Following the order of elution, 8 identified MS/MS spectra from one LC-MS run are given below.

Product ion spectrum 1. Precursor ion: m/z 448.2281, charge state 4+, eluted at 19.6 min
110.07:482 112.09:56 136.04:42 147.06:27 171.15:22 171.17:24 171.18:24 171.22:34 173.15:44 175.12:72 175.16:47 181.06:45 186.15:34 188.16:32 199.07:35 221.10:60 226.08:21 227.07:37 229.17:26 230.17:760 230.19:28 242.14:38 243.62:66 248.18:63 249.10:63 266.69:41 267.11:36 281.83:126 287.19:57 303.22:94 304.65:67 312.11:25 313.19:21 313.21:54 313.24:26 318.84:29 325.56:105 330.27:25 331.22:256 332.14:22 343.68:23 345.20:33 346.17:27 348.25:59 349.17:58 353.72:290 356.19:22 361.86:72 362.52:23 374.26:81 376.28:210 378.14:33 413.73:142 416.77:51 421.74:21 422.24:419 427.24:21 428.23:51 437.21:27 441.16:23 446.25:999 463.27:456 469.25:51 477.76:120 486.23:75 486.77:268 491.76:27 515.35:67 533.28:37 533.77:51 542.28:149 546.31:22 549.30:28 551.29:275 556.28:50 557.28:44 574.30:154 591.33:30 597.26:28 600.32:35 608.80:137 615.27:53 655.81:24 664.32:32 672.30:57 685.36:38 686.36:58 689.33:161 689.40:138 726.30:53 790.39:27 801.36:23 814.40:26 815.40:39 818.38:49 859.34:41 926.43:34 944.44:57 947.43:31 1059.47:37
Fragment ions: 446.25 b2 | 230.17 intact tag | 110.07 imm. H | 422.24 y4^2 | 353.72 y3^2 | 551.29 y6^2 | 486.77 y5^2 | 331.22 b1 | 376.28 y1 | 689.33 b4 | 574.30 b3 | 542.28 y6-H2O^2 | 413.73 y4-NH3^2 | 689.40 y3-NH3 | 608.80 y7^2 | 281.83 y4^3 | 477.76 y5-H2O^2 | 303.22 a1 | 515.35 y2-NH3 | 249.10 int. EH-H2O | 672.30 b4-NH3 | 112.09 imm. R-NH3 | 428.23 b2-H2O | 557.28 b3-NH3 | 266.69 y2^2 | 267.11 int. EH | 345.20 y3-NH3^2 | 664.32 y8-NH3^2 | 597.26 int. EHC[+71.0371]R | 312.11 int. HC[+71.0371] | 441.16 int. EHC[+71.0371] | 546.31 a3
Peptide matches:
1. [+229.1629]-TDQDEEHC[+71.0371]RK[+229.1629] (fairly high, 90%)

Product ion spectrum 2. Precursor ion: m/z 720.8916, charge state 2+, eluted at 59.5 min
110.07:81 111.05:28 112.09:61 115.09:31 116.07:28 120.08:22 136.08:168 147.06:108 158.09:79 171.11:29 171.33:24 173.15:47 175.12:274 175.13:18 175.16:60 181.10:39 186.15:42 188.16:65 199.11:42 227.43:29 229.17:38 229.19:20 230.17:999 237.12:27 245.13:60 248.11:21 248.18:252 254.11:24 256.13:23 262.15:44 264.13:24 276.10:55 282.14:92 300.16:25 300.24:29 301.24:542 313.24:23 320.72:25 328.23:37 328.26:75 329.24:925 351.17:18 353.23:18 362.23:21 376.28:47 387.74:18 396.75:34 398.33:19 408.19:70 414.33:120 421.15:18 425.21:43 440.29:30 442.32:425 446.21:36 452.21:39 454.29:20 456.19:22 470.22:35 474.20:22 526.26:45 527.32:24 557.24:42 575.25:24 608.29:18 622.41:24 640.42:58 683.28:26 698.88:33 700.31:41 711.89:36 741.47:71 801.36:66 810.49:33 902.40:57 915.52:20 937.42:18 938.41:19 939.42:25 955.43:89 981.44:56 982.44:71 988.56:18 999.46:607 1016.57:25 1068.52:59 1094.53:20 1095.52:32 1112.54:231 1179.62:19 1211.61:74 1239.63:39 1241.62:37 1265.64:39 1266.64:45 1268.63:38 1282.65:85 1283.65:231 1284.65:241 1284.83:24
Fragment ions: 230.17 intact tag | 329.24 b1 | 999.46 y8 | 301.24 a1 | 442.32 b2 | 175.12 y1 | 1112.54 y9 | 136.08 imm. Y | 414.33 a2 | 282.14 int. PTT-H2O | 158.09 y1-NH3 | 982.44 y8-NH3 | 741.47 b5 | 408.19 y3-NH3 | 801.36 y6 | 112.09 imm. R-NH3 | 245.13 y2-NH3 | 640.42 b4 | 902.40 y7 | 981.44 y8-H2O | 276.10 int. TC[+71.0371] | 526.26 y4 | 262.15 y2 | 425.21 y3 | 199.11 int. PT | 700.31 y5 | 181.10 int. PT-H2O | 711.89 precursor-H2O^2 | 1095.52 y9-NH3 | 171.11 int. PT-CO | 683.28 y5-NH3 | 1016.57 b7 | 300.16 int. PTT | 575.25 int. PTTC[+71.0371]T | 622.41 b4-H2O | 474.20 int. PTTC[+71.0371] | 248.11 int. TC[+71.0371]-CO | 915.52 b6 | 1094.53 y9-H2O | 1179.62 b8
Peptide matches:
1. [+229.1629]-VIPTTC[+71.0371]TYSR (fairly high, 90%)

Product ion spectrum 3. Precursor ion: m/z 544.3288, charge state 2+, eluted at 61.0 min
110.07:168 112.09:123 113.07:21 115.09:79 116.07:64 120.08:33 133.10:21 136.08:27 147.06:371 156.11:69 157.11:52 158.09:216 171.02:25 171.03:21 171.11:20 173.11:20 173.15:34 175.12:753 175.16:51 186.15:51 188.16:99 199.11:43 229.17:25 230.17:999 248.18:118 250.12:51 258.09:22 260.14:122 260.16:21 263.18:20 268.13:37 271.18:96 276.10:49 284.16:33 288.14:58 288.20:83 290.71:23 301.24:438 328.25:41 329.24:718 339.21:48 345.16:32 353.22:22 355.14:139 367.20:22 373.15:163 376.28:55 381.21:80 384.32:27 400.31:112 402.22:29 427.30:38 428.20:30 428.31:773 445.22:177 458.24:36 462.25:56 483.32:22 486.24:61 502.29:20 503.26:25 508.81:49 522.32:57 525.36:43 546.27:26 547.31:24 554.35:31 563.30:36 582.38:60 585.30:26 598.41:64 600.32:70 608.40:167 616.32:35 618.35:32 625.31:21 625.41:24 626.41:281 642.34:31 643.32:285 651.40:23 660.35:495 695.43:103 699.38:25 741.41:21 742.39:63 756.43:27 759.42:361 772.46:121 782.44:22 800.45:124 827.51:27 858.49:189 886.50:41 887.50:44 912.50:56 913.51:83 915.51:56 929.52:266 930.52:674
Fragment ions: 230.17 intact tag | 428.31 b2 | 175.12 y1 | 329.24 b1 | 660.35 y5 | 301.24 a1 | 759.42 y6 | 643.32 y5-NH3 | 626.41 b4 | 158.09 y1-NH3 | 445.22 y3-NH3 | 608.40 b4-H2O | 373.15 int. PTC[+71.0371] | 355.14 int. PTC[+71.0371]-H2O | 800.45 b5 | 112.09 imm. R-NH3 | 260.14 int. C[+71.0371]L-CO | 772.46 a5 | 400.31 a2 | 271.18 y2-NH3 | 288.20 y2 | 598.41 a4 | 742.39 y6-NH3 | 486.24 int. PTC[+71.0371]L | 288.14 int. C[+71.0371]L | 462.25 y3 | 157.11 y1-H2O | 276.10 int. TC[+71.0371] | 199.11 int. PT | 525.36 b3 | 563.30 y4 | 642.34 y5-H2O | 546.27 y4-NH3 | 258.09 int. TC[+71.0371]-H2O | 782.44 b5-H2O | 741.41 y6-H2O | 171.11 int. PT-CO
Peptide matches:
1. [+229.1629]-VVPTC[+71.0371]LR (fairly high, 90%)

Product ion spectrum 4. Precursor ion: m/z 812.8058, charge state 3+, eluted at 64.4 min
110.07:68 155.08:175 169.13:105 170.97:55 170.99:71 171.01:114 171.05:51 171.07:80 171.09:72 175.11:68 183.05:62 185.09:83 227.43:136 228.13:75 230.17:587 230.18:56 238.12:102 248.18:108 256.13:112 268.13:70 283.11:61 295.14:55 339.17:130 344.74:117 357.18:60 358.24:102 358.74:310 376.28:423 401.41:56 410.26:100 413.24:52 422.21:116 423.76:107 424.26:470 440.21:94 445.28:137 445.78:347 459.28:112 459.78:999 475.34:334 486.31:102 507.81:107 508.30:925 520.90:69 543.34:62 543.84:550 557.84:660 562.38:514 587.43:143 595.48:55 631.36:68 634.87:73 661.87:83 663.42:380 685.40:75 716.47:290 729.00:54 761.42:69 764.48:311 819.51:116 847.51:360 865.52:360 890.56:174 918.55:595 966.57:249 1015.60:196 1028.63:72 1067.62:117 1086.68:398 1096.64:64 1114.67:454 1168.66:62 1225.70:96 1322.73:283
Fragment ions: 459.78 b4^2 | 508.30 b5^2 | 557.84 b6^2 | 918.55 b4 | 230.17 intact tag | 562.38 y3 | 424.26 b3^2 | 1114.67 b6 | 376.28 y1 | 1086.68 a6 | 663.42 y4 | 865.52 y6 | 847.51 b3 | 475.34 y2 | 764.48 y5 | 358.74 b2^2 | 716.47 b2 | 1322.73 y11 | 966.57 y7 | 1015.60 b5 | 155.08 int. PG | 890.56 a4 | 587.43 b1 | 1067.62 y8 | 819.51 a3 | 256.13 int. PGT | 238.12 int. PGT-H2O | 661.87 y11^2 | 685.40 b9^2 | 634.87 b8^2 | 1168.66 y9 | 357.18 int. PGTT
Peptide matches:
1. [TMT6plex]-K[TMT6plex]EMAPVPGTTTTTTSVK[TMT6plex] (high, 99%)
Formula: C98[13C]12H189N22[15N]3O33S; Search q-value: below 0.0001; Residues the ladder does not order: P7-G8

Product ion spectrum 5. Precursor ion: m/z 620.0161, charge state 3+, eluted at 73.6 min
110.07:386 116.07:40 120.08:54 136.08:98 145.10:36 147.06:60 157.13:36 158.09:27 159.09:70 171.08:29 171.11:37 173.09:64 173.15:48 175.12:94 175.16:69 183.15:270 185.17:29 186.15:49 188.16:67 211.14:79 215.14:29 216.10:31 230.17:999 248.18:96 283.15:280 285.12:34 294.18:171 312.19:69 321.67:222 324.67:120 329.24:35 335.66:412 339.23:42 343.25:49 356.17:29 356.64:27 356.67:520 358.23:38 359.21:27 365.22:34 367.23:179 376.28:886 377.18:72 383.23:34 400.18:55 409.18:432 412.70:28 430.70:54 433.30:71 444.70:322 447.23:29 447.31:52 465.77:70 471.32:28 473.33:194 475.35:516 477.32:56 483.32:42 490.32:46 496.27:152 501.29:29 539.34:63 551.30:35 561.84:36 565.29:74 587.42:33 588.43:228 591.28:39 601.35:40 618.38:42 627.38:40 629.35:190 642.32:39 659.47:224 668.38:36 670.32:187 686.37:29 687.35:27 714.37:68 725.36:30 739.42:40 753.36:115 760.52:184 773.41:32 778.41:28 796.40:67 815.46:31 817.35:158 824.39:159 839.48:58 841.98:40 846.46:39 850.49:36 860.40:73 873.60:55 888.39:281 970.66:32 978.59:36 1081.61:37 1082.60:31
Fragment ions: 230.17 intact tag | 376.28 y1 | 475.35 y2 | 409.18 b4^2 | 335.66 b3^2 | 110.07 imm. H | 444.70 b5^2 | 888.39 b5 | 183.15 int. PL-CO | 588.43 y3 | 659.47 y4 | 670.32 b3 | 760.52 y5 | 367.23 b1 | 294.18 int. PLT-H2O | 824.39 b5-CH4SO | 817.35 b4 | 496.27 b2 | 753.36 b4-CH4SO | 211.14 int. PL | 860.40 a5 | 312.19 int. PLT | 173.09 int. TA | 873.60 y6 | 400.18 b4-H2O^2 | 339.23 a1 | 591.28 b8-H2O^2 | 642.32 a3 | 145.10 int. TA-CO | 383.23 int. APLT | 970.66 y7 | 215.14 int. LT
Peptide matches:
1. [+229.1629]-HEC[+71.0371]M[+15.9949]APLTALVK[+229.1629] (fairly high, 90%)

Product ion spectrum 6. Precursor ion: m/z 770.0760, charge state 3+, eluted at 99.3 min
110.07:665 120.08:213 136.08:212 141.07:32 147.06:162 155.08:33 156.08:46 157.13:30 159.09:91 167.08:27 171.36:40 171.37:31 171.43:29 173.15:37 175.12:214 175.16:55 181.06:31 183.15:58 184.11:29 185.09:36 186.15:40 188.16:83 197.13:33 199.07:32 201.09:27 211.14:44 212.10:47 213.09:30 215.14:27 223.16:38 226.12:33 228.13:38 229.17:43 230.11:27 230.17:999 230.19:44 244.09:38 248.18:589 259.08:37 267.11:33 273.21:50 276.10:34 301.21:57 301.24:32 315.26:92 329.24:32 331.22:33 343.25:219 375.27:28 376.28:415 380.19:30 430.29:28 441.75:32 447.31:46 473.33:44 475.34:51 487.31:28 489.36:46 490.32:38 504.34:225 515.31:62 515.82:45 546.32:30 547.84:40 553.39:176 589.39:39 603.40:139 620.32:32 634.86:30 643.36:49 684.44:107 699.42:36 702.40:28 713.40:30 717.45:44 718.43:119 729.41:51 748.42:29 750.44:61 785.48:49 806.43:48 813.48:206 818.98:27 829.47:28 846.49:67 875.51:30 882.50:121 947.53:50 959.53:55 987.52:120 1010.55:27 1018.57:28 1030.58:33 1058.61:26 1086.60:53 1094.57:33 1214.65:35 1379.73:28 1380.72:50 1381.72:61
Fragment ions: 230.17 intact tag | 376.28 y1 | 504.34 y2 | 343.25 b1 | 813.48 b5 | 553.39 b3 | 603.40 y3 | 987.52 b6 | 718.43 y4 | 684.44 b4 | 315.26 a1 | 846.49 y5 | 959.53 a6 | 1086.60 b7 | 947.53 y6 | 785.48 a5 | 1214.65 b8 | 1030.58 y7-CH4SO | 1094.57 y7 | 829.47 y5-NH3 | 487.31 y2-NH3
Peptide matches:
1. [+229.1629]-LPLMEC[+71.0371]VQM[+15.9949]TQDVQK[+229.1629] (fairly high, 90%)

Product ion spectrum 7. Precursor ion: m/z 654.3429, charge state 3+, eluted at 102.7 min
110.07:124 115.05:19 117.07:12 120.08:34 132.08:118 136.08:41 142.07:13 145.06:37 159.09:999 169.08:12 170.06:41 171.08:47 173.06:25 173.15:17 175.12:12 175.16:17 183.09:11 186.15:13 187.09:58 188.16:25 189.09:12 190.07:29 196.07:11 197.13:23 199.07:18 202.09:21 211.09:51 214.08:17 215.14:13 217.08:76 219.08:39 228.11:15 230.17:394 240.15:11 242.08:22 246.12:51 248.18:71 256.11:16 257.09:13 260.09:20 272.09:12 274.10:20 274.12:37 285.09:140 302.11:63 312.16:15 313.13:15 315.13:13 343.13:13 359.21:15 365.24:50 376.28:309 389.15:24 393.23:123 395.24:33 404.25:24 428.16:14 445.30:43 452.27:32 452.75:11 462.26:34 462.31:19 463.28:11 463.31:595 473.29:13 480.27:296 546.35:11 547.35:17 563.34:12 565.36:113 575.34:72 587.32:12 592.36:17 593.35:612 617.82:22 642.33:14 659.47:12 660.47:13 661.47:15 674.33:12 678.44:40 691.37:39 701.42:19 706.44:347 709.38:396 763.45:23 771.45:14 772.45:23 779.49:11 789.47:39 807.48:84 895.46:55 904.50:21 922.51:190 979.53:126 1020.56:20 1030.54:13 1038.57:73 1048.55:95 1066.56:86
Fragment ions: 159.09 imm. W | 593.35 b3 | 463.31 y2 | 709.38 y4 | 230.17 intact tag | 706.44 b4 | 376.28 y1 | 480.27 b2 | 922.51 b6 | 979.53 b7 | 393.23 b1 | 565.36 a3 | 1048.55 b8-H2O | 1066.56 b8 | 807.48 b5 | 217.08 int. TD | 1038.57 a8 | 575.34 b3-H2O | 302.11 int. WD | 895.46 y5 | 246.12 int. SW-CO | 365.24 a1 | 445.30 y2-H2O | 136.08 imm. Y | 678.44 a4 | 691.37 y4-H2O | 789.47 b5-H2O | 219.08 int. MS | 274.12 int. SW | 145.06 int. GS | 462.26 b2-H2O | 452.27 a2 | 173.06 int. DG | 389.15 int. SWD | 197.13 int. LT-H2O | 242.08 int. DGS-H2O | 904.50 b6-H2O | 274.10 int. TDG | 260.09 int. DGS | 199.07 int. TD-H2O | 256.11 int. SW-H2O | 215.14 int. LT | 117.07 int. GS-CO | 189.09 int. TD-CO | 779.49 a5
Peptide matches:
1. [TMT6plex]-YSLLTDGSWDMSK[TMT6plex] (high, 99%)
Formula: C82[13C]8H139N17[15N]2O27S; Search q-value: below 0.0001; Residues the ladder does not order: D10-M11

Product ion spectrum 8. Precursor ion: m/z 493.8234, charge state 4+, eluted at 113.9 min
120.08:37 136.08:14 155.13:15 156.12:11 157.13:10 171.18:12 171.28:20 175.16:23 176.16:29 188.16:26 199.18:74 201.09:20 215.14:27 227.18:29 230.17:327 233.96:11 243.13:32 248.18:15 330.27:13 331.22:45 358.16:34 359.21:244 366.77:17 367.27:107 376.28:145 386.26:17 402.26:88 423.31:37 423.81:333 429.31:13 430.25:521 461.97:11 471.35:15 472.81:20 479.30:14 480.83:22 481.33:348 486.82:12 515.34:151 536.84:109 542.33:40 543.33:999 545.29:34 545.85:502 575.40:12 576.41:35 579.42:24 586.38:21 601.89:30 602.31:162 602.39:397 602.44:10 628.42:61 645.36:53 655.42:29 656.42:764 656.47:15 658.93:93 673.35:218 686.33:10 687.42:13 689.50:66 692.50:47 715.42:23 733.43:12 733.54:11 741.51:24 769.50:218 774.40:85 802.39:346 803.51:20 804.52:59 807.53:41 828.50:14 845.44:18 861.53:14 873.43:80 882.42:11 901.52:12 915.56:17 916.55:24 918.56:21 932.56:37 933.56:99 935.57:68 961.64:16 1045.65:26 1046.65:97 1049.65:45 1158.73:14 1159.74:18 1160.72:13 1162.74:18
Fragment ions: 543.33 b3 | 656.42 b4 | 430.25 b2 | 545.85 y5^2 | 602.39 y6^2 | 481.33 y4^2 | 423.81 y3^2 | 230.17 intact tag | 359.21 b1 | 769.50 b5 | 515.34 a3 | 376.28 y1 | 536.84 y5-H2O^2 | 367.27 y2^2 | 658.93 y7^2 | 402.26 a2 | 199.18 int. LL-CO | 628.42 a4 | 331.22 a1 | 807.53 y10^2 | 358.16 int. LED | 243.13 int. LE | 227.18 int. LL | 215.14 int. LE-CO | 741.51 a5 | 715.42 int. EDIK[TMT6plex] | 586.38 int. DIK[TMT6plex] | 472.81 y4-NH3^2 | 961.64 y4 | 471.35 int. IK[TMT6plex] | 733.54 y2
Peptide matches:
1. [TMT6plex]-EALLLLEDIK[TMT6plex]K[TMT6plex] (high, 99%)
Formula: C83[13C]12H165N16[15N]3O24; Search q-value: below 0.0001; Residues the ladder does not order: none

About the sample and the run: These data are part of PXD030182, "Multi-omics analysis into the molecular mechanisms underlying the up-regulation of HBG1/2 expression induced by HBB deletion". The sample material stems from Homo sapiens. The sample: strain: HUDEP2; material: cells; mixed conditions: wild type and HBB knockout. The protease here was trypsin. Setup: LTQ Orbitrap, HCD.